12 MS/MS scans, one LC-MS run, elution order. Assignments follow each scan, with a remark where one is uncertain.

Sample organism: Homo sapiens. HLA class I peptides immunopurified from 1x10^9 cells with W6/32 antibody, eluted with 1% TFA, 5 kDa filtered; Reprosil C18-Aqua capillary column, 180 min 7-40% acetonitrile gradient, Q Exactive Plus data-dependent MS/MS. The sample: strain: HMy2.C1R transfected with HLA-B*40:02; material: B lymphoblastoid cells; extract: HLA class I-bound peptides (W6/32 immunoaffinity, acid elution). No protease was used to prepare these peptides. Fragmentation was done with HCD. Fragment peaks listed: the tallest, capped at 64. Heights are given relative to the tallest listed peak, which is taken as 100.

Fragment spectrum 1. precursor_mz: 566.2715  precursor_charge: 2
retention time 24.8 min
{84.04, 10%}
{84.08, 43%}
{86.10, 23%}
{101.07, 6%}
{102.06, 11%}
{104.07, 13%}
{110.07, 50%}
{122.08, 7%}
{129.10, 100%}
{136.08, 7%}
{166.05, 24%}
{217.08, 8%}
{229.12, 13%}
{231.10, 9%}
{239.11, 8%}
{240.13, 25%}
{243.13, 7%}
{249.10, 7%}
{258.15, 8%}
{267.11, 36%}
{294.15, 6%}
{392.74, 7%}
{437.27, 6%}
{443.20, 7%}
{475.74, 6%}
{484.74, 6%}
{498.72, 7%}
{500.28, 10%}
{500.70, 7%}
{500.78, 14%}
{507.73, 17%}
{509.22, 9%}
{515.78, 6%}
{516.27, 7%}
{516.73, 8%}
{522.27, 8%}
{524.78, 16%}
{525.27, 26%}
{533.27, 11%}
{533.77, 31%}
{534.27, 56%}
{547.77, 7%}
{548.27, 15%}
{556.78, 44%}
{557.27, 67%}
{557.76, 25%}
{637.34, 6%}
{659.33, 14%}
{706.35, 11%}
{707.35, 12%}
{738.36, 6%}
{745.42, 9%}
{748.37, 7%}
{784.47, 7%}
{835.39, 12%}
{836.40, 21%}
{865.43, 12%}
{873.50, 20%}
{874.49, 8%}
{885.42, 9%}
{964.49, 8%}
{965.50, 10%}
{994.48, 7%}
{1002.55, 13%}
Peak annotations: y7 = 865.43, y8 = 994.48, b2 = 267.11, b5 = 637.34, b7 = 885.42, b7(2+) = 443.20, b8(2+) = 507.73, y2-18 = 229.12, b2-18 = 249.10, b8-18(2+) = 498.72, a2 = 239.11, parent-64(2+) = 534.27, parent-18(2+) = 557.27, parent-17(2+) = 557.76, immonium E-18 = 84.04, immonium K-17 = 84.08, immonium L/I = 86.10, immonium E = 102.06, immonium H = 110.07
Possible sequences:
#1 HELEKM[Oxidation]TEV (confidence 99%)
Calculated monoisotopic mass: 1130.5278 Da | Precursor mass error: +0.6 ppm | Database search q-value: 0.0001 | Species: Homo sapiens | Order not fixed by the main ion series: L3-K5, M6-T7

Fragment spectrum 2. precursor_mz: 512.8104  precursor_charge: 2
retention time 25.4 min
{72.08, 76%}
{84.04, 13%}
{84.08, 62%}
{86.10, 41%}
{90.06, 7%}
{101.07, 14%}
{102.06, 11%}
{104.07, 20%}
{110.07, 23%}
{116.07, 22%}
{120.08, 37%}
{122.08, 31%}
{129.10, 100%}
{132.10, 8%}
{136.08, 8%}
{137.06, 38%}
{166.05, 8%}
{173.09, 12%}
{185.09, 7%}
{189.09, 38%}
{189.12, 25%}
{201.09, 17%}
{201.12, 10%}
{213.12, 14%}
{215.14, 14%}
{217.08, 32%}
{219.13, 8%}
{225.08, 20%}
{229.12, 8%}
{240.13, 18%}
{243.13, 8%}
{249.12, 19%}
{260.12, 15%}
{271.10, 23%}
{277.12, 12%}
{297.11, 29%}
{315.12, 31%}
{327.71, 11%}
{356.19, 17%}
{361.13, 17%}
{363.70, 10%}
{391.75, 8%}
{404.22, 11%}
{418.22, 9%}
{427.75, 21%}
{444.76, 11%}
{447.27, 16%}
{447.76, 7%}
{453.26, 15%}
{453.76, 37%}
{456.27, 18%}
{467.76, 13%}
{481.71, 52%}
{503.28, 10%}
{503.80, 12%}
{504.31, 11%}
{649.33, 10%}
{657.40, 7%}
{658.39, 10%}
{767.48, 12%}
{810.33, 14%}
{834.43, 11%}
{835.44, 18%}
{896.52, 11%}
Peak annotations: y1 = 132.10, y2 = 219.13, y3 = 356.19, y7 = 767.48, y8 = 896.52, b8(2+) = 447.27, y2-18 = 201.12, b2-18 = 240.13, immonium E-18 = 84.04, immonium K-17 = 84.08, immonium L/I = 86.10, immonium E = 102.06, immonium H = 110.07
Possible sequences:
#1 KELGIKHSL (confidence 55%)
#2 KEAVIKHSL (confidence 30%)

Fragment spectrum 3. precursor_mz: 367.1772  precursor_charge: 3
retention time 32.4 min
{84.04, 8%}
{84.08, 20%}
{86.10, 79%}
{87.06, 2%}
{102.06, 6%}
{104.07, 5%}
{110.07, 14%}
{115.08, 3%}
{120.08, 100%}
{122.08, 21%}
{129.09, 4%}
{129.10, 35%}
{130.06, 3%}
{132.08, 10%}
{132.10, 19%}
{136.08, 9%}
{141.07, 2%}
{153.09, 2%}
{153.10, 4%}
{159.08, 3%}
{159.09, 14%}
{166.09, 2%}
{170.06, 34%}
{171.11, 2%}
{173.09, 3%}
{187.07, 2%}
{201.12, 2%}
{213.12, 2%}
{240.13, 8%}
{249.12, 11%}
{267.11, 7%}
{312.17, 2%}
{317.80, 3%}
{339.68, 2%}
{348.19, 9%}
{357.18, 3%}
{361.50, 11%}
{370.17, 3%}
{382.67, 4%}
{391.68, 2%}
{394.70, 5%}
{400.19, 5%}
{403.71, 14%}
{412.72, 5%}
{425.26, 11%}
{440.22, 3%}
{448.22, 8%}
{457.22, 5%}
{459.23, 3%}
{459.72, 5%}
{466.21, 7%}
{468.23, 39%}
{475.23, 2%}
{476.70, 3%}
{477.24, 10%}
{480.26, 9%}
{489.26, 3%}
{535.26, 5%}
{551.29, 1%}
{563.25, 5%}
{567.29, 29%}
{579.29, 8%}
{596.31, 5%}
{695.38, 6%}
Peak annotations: y1 = 132.10, y4 = 489.26, y6(2+) = 357.18, y8(2+) = 457.22, y8-18(2+) = 448.22, parent-17(3+) = 361.50, immonium E-18 = 84.04, immonium K-17 = 84.08, immonium L/I = 86.10, immonium N = 87.06, immonium E = 102.06, immonium H = 110.07, immonium W = 159.09
Possible sequences:
#1 WEASHKNDL (confidence 95%)
Calculated monoisotopic mass: 1098.5094 Da | Precursor mass error: +0.3 ppm | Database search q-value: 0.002 | Species: Homo sapiens | Order not fixed by the main ion series: E2-A3, S4-H5, K6-D8

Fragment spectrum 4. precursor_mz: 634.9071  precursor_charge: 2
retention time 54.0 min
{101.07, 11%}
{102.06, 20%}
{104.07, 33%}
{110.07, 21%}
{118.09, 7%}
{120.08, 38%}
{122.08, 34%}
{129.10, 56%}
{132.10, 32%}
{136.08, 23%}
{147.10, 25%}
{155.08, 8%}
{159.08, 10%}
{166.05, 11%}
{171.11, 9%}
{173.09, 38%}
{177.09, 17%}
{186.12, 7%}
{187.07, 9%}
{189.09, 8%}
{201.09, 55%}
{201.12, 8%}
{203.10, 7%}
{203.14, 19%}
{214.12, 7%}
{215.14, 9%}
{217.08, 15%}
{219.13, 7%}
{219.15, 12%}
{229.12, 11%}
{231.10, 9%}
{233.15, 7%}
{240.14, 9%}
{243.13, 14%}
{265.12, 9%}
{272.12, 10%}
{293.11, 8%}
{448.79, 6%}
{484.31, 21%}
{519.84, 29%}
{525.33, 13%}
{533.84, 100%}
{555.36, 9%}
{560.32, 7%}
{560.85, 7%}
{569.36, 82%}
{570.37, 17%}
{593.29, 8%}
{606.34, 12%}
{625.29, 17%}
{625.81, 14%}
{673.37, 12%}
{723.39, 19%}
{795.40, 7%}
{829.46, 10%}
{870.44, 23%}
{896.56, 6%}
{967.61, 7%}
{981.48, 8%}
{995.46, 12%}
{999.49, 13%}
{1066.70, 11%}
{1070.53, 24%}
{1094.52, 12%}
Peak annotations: y1 = 132.10, y2 = 203.14, b7 = 896.56, b7(2+) = 448.79, b8 = 967.61, b8(2+) = 484.31, b9(2+) = 533.84, b10(2+) = 569.36, b2-18 = 240.14, b9-17(2+) = 525.33, b10-17(2+) = 560.85, immonium Q = 101.07, immonium E = 102.06
Possible sequences:
#1 KEKRLLQAVAL (confidence 90%)
Calculated monoisotopic mass: 1267.7976 Da | Precursor mass error: +1.6 ppm | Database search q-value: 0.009 | Species: Homo sapiens | Order not fixed by the main ion series: K1-Q7
Likely also present: AEAEFYRQVSA (2+), giving y2 = 177.09, b2 = 201.09, b3 = 272.12, y5 = 560.32, y7 = 870.44, b8 = 995.46, y8 = 999.49, y9 = 1070.53

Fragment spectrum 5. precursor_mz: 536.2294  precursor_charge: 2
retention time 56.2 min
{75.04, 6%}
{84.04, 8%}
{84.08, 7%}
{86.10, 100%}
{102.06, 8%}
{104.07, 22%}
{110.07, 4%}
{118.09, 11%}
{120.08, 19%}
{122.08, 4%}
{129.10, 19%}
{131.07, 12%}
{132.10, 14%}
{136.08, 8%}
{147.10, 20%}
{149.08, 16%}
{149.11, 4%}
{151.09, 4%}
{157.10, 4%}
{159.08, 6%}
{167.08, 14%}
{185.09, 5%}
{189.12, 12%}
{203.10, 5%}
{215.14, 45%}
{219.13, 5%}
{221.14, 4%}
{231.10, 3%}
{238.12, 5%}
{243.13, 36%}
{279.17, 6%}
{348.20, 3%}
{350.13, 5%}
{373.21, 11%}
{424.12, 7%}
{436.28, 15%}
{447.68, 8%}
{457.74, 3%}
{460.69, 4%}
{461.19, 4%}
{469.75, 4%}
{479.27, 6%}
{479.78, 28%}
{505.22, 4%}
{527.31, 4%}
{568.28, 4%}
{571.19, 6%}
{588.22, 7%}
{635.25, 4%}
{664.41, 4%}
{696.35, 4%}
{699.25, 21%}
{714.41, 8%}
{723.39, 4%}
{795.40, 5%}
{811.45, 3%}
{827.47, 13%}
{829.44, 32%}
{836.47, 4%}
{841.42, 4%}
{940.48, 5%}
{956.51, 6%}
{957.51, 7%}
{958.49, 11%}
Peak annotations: y1 = 118.09, y2 = 189.12, y4 = 373.21, b4 = 571.19, b5 = 699.25, b5-64 = 635.25, immonium E-18 = 84.04, immonium E = 102.06, immonium Y = 136.08
Possible sequences:
#1 MEM[Oxidation]YQPSAV (confidence 55%)
#2 M[Oxidation]EMYQPSAV (confidence 35%)
Species: Homo sapiens

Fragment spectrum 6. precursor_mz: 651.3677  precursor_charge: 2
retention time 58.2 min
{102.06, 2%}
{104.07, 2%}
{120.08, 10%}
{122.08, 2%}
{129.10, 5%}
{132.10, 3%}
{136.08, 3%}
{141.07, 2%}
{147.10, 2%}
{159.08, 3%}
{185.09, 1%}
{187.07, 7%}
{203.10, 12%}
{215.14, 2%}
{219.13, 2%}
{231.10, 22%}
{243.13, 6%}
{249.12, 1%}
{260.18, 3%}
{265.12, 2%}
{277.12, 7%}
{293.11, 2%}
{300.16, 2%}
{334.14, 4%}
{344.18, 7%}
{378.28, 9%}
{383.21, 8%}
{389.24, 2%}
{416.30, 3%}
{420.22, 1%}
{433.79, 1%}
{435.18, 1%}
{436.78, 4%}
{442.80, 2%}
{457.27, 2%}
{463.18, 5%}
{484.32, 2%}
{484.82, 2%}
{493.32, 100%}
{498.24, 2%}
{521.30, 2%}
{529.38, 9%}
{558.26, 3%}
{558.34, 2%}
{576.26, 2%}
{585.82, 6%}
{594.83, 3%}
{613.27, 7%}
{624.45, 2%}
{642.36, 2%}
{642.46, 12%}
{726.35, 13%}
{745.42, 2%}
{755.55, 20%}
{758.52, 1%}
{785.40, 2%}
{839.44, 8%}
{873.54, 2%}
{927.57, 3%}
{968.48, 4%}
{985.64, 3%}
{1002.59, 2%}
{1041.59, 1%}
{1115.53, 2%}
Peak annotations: y1 = 132.10, y3 = 389.24, y6 = 758.52, y7 = 873.54, y8 = 1002.59, y9(2+) = 558.34, b2 = 187.07, b3 = 300.16, b7 = 785.40, b9 = 1041.59, b9(2+) = 521.30, b10(2+) = 585.82, y2-18 = 243.13, a2 = 159.08, parent-18(2+) = 642.36, immonium E = 102.06
Possible sequences:
#1 GEIEDKLKKEL (confidence 90%)
Calculated monoisotopic mass: 1300.7238 Da | Precursor mass error: -2.3 ppm | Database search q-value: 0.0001 | Species: Homo sapiens | Order not fixed by the main ion series: G1-E2, K6-L7

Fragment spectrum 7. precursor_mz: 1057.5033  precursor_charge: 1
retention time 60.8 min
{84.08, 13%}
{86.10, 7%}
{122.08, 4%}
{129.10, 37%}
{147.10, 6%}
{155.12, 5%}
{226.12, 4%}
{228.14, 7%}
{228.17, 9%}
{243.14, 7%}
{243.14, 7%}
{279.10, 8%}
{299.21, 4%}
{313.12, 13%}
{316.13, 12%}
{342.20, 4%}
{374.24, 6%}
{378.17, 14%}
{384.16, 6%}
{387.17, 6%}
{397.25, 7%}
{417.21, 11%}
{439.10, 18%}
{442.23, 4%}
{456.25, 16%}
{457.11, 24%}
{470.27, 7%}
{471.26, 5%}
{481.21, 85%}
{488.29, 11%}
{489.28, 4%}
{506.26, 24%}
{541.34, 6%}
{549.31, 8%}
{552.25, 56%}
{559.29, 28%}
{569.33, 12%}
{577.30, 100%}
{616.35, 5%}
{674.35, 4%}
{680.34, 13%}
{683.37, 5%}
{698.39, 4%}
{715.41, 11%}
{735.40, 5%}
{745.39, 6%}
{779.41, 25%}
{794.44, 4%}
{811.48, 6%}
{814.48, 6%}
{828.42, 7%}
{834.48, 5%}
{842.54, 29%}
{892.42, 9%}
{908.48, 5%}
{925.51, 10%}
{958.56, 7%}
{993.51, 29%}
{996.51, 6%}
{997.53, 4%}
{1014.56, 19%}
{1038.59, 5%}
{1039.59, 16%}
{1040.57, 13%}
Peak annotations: y2 = 313.12, y3 = 384.16, y4 = 481.21, y5 = 552.25, y6 = 680.34, y7 = 779.41, b2 = 279.10, b3 = 378.17, b4 = 506.26, b5 = 577.30, b6 = 674.35, b7 = 745.39, b8 = 892.42, y4-64 = 417.21, y6-64 = 616.35, y7-64 = 715.41, b5-18 = 559.29, a5 = 549.31, parent-64 = 993.51, VK internal = 228.17, VKA internal = 299.21, PAM[Oxidation] internal = 316.13, APAM[Oxidation] internal = 387.17, immonium K-17 = 84.08
Possible sequences:
#1 YDVKAPAM[Oxidation]F (confidence 99%)
Calculated monoisotopic mass: 1056.4950 Da | Precursor mass error: +1.0 ppm | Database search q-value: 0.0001 | Species: Homo sapiens | Order not fixed by the main ion series: Y1-D2

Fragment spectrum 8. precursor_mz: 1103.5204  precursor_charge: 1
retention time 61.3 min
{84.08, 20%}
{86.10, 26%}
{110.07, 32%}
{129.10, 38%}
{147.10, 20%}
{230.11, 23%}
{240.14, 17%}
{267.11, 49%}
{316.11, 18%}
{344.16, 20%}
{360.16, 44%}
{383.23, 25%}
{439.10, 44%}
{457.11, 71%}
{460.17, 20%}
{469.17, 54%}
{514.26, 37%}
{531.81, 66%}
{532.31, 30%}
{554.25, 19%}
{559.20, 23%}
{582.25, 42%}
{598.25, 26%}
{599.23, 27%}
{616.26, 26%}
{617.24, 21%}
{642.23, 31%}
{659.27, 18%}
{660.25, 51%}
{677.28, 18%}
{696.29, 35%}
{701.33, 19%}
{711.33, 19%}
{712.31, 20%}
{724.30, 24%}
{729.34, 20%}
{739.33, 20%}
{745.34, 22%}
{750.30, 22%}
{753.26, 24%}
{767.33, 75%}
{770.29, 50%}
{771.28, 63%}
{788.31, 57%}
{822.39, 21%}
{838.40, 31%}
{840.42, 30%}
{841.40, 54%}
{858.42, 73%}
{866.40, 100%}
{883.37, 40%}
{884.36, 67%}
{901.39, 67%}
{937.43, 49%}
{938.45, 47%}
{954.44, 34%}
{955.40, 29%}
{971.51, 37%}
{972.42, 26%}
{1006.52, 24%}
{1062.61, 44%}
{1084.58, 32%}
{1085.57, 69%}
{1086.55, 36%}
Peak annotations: b3 = 316.11, b5 = 559.20, b6 = 660.25, b7 = 788.31, b8 = 901.39, b9 = 972.42, b6-18 = 642.23, b7-18 = 770.29, b7-17 = 771.28, b8-18 = 883.37, b8-17 = 884.36, b9-17 = 955.40, NTQ internal = 344.16, DENT internal = 460.17, immonium L/I = 86.10
Possible sequences:
#1 AEDENTQIAL (confidence 99%)
Calculated monoisotopic mass: 1102.5142 Da | Precursor mass error: -1.0 ppm | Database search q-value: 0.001 | Species: Homo sapiens | Order not fixed by the main ion series: A1-D3, E4-N5

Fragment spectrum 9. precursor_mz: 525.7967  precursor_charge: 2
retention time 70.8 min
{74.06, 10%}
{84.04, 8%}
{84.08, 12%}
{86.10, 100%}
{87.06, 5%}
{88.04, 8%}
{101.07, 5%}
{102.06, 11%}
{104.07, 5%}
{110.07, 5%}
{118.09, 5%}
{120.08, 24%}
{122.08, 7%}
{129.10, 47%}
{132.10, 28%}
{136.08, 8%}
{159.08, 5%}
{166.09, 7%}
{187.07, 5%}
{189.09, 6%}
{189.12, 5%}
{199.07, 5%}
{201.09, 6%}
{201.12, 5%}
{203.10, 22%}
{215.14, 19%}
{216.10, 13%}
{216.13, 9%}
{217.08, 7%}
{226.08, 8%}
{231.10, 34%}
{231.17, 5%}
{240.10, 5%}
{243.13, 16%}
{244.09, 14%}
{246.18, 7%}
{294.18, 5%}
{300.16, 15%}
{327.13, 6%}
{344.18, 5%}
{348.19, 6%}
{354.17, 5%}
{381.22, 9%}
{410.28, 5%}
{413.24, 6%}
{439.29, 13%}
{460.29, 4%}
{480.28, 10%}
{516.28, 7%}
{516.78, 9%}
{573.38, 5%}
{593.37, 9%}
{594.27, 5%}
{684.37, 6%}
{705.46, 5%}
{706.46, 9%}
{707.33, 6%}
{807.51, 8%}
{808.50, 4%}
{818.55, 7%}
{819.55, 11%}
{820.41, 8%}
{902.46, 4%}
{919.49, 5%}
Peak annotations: y1 = 132.10, y2 = 231.17, b2 = 243.13, b3 = 344.18, b6 = 707.33, b6(2+) = 354.17, b7 = 820.41, b8 = 919.49, a2 = 215.14, parent-18(2+) = 516.78, immonium T = 74.06, immonium E-18 = 84.04, immonium L/I = 86.10, immonium E = 102.06, immonium H = 110.07
Possible sequences:
#1 IETPHEIVL (confidence 85%)
#2 NETLIVSKF (confidence 10%)
Calculated monoisotopic mass: 1049.5757 Da | Precursor mass error: +3.0 ppm | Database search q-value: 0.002 | Species: Homo sapiens | Order not fixed by the main ion series: I1-E2, P4-E6

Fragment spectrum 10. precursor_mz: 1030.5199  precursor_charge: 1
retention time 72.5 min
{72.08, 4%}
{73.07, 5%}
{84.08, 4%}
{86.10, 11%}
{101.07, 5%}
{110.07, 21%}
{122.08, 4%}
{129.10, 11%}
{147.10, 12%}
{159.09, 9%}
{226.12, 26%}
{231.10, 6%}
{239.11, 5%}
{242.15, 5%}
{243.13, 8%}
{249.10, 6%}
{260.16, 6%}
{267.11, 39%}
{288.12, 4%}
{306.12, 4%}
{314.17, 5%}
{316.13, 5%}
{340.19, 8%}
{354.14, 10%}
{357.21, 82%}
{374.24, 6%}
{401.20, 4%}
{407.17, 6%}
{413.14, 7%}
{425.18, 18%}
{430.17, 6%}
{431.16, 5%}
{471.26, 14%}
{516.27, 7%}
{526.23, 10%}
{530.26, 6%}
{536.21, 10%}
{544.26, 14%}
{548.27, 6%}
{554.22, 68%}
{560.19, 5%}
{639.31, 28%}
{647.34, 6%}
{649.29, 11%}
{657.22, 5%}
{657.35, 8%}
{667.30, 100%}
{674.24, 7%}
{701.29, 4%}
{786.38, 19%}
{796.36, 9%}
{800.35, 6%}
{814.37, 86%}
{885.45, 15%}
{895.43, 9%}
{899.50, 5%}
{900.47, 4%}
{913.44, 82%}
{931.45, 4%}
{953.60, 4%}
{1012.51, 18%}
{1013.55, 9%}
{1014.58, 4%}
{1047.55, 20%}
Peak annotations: b2 = 267.11, b3 = 354.14, b4 = 425.18, b5 = 554.22, b6 = 667.30, b7 = 814.37, b8 = 913.44, b4-18 = 407.17, b5-18 = 536.21, b6-18 = 649.29, b7-18 = 796.36, b8-18 = 895.43, a2 = 239.11, a6 = 639.31, a7 = 786.38, a8 = 885.45, parent-18 = 1012.51, EI internal = 243.13, ESA internal = 288.12, AEI internal = 314.17, SAEI internal = 401.20, immonium V = 72.08, immonium L/I = 86.10, immonium H = 110.07
Possible sequences:
#1 HESAEIFVV (confidence 99%)
Calculated monoisotopic mass: 1029.5131 Da | Precursor mass error: -0.5 ppm | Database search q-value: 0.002 | Species: Homo sapiens | Order not fixed by the main ion series: H1-E2

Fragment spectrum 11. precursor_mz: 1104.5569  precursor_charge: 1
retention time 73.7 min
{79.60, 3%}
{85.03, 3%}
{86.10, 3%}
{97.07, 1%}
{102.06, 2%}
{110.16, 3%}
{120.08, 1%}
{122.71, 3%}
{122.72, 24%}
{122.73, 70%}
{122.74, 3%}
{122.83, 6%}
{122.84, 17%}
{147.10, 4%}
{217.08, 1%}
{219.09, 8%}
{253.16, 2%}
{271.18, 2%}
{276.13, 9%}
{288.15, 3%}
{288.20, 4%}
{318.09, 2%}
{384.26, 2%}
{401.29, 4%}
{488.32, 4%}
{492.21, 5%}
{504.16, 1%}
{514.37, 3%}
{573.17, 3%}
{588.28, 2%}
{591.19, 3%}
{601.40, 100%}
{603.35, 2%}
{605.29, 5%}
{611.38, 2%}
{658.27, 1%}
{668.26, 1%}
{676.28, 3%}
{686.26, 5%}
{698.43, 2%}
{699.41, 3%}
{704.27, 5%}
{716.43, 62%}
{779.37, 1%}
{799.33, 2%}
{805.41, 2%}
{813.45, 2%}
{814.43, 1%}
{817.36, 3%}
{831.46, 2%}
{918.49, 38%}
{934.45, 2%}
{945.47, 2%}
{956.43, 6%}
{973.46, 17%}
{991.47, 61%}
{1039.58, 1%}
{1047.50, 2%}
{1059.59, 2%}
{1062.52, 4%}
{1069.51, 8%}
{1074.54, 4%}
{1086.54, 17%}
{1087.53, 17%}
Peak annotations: y2 = 288.20, y3 = 401.29, y4 = 514.37, y5 = 601.40, y6 = 716.43, y7 = 831.46, y8 = 918.49, b5 = 504.16, b6 = 591.19, b7 = 704.27, b8 = 817.36, b9 = 973.46, y6-17 = 699.41, y7-18 = 813.45, y7-17 = 814.43, b6-18 = 573.17, b7-18 = 686.26, b9-17 = 956.43, a7 = 676.28, a9 = 945.47, parent-18 = 1086.54, parent-17 = 1087.53, ES internal = 217.08, SDD internal = 318.09, immonium L/I = 86.10, immonium E = 102.06
Possible sequences:
#1 GESDDSILRL (confidence 99%)
Calculated monoisotopic mass: 1103.5459 Da | Precursor mass error: +3.4 ppm | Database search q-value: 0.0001 | Species: Homo sapiens | Order not fixed by the main ion series: G1-E2

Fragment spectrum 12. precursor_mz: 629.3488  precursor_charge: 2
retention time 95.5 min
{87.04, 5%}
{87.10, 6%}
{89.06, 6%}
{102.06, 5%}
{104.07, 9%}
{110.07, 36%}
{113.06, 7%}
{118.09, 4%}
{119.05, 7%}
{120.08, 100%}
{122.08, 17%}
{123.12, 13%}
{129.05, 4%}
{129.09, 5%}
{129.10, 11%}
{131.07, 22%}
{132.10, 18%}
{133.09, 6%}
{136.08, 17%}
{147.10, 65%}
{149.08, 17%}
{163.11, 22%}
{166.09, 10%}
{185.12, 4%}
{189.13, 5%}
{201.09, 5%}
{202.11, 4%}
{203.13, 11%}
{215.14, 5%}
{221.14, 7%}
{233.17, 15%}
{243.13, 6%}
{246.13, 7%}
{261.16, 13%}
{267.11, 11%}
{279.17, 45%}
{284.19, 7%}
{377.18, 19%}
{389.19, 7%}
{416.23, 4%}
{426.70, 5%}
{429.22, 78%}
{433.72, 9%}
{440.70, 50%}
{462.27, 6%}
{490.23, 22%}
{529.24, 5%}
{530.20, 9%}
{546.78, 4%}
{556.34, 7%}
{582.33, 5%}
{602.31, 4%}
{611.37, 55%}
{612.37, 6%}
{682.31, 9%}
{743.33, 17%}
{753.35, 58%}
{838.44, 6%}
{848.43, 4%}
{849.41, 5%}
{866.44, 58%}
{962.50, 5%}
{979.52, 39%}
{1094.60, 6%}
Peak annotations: y1 = 132.10, y2 = 279.17, b2 = 267.11, b6 = 682.31, b7 = 753.35, b7(2+) = 377.18, b8 = 866.44, b8(2+) = 433.72, b9 = 979.52, y2-18 = 261.16, b8-18 = 848.43, b8-17 = 849.41, b9-17 = 962.50, a8 = 838.44, immonium E = 102.06, immonium H = 110.07, immonium F = 120.08
Possible sequences:
#1 HELTSNAILFL (confidence 99%)
Calculated monoisotopic mass: 1256.6765 Da | Precursor mass error: +5.2 ppm | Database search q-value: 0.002 | Species: Homo sapiens | Order not fixed by the main ion series: H1-E2, L3-N6